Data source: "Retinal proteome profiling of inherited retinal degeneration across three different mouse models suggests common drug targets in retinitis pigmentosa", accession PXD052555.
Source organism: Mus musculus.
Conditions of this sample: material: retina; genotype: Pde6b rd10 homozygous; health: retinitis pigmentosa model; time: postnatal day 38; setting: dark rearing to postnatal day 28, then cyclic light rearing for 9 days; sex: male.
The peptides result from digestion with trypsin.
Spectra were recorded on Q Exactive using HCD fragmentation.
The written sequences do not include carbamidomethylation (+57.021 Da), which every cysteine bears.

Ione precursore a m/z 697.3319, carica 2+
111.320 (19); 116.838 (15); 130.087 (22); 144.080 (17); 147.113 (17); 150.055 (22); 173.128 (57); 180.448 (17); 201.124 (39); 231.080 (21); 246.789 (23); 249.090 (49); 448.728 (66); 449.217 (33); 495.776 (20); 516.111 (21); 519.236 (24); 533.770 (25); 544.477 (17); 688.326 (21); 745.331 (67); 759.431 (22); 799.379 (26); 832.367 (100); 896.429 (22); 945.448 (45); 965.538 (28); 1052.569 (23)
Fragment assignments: y1-NH3 = 130.09; y1 = 147.11; a2 = 173.13; b2 = 201.12; internal TM(ox)-H2O = 231.08; internal TM(ox) = 249.09; y4 = 519.24; p-H2O 2+ = 688.33; y6 = 745.33; y7 = 832.37; y8 = 945.45
Peptide: TVTM(ox)ISPEDEQK
Confidence: 0.99
Modifications: oxidation on M4 | Chemical formula: C57H96N14O24S | Explained intensity: 53% | Backbone bonds with an ion: 6 of 11 | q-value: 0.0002 | Measured neutral mass: 1392.649 Da